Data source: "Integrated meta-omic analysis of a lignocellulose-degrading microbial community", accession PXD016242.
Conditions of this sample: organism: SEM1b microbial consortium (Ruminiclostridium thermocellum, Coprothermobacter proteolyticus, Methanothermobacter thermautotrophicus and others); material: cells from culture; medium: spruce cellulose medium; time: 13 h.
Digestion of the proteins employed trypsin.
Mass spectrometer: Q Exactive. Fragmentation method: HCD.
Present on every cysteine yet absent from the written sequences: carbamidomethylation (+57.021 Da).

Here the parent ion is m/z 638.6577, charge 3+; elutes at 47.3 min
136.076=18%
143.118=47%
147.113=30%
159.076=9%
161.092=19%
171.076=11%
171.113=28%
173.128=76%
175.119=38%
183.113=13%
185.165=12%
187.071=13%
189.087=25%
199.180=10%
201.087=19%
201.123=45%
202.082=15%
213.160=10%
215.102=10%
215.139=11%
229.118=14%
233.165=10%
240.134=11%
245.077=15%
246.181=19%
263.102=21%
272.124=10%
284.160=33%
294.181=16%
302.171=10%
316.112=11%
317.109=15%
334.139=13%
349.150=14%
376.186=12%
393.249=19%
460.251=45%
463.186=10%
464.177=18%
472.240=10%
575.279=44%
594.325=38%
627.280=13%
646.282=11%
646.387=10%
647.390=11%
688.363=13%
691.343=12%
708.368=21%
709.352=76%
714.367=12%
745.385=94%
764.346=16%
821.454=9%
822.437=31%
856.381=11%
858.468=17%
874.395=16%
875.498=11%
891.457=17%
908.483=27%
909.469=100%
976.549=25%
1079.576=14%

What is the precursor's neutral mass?
1912.951 Da. Working: subtract the proton mass 1.00728 from the m/z, then multiply by 3.

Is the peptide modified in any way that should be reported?
Yes, specifically deamidation on N13.

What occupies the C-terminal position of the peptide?
Lysine, symbol K.

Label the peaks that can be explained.
147.113 is y1+, 246.181 is y2+, 393.249 is y3+, 594.325 is y5+, 709.352 is y6+, 822.437 is y7+, 909.469 is y8+, 1079.576 is y10+, 189.087 is b2+, 302.171 is b3+, 764.346 is b7+, 691.343 is y6-H2O+, 891.457 is y8-H2O+, 171.076 is b2-H2O+, 284.160 is b3-H2O+, 874.395 is b9-H2O+, 161.092 is a2+, 272.124 is int(AEA), 316.112 is int(DAE), 317.109 is int(N(+0.98)SN), 334.139 is int(FDA), 349.150 is int(SNF), 376.186 is int(IFD), 464.177 is int(N(+0.98)SNF)

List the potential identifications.
TSIFDAEAGISLN(+0.98)SNFVK (prob. 98%)

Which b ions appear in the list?
b2, b3 and b7.